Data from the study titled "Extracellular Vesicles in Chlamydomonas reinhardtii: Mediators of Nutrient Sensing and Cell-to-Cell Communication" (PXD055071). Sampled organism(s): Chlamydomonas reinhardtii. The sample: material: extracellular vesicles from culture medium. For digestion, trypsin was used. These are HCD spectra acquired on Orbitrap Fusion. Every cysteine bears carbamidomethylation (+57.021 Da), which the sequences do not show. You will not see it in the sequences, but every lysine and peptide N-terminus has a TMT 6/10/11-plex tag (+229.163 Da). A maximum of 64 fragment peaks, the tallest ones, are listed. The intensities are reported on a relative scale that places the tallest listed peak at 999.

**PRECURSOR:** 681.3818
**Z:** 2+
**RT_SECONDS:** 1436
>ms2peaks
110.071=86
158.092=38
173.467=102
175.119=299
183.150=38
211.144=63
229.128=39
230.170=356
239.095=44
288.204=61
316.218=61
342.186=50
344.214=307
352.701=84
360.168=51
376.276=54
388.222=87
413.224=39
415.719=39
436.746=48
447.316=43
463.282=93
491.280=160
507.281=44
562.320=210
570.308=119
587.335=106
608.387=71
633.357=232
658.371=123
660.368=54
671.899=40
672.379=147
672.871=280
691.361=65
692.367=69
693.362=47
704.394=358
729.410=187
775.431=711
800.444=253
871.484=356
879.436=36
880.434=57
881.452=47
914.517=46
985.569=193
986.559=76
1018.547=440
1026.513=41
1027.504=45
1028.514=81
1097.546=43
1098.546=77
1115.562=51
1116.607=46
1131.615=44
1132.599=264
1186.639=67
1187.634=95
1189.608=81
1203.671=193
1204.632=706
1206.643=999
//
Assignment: NFAAAAPLMAR, probability 0.99
Mods: only the fixed ones; Elemental formula: C58[13C]4H101N16[15N]O15S; Calculated mass: 1360.7488 Da; Precursor error: +0.2 ppm; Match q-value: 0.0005; Protein's organism: Chlamydomonas reinhardtii; Measured neutral mass: 1360.749 Da
Fragment annotation: 775.431 -> b6, 1018.547 -> y10, 704.394 -> b5, 230.170 -> intact tag, 871.484 -> y9, 344.214 -> b1, 175.119 -> y1, 672.871 -> p-NH3++, 800.444 -> y8, 633.357 -> b4, 562.320 -> b3, 985.569 -> b8, 729.410 -> y7, 491.280 -> b2, 672.379 -> p-H2O++, 658.371 -> y6, 570.308 -> y5-NH3, 587.335 -> y5, 463.282 -> a2, 211.144 -> internal-PL, 316.218 -> a1, 360.168 -> y3-NH3, 342.186 -> internal-PLM, 1116.607 -> b9, 229.128 -> y2-NH3, 413.224 -> internal-APLM, 158.092 -> y1-NH3, 183.150 -> internal-PL-CO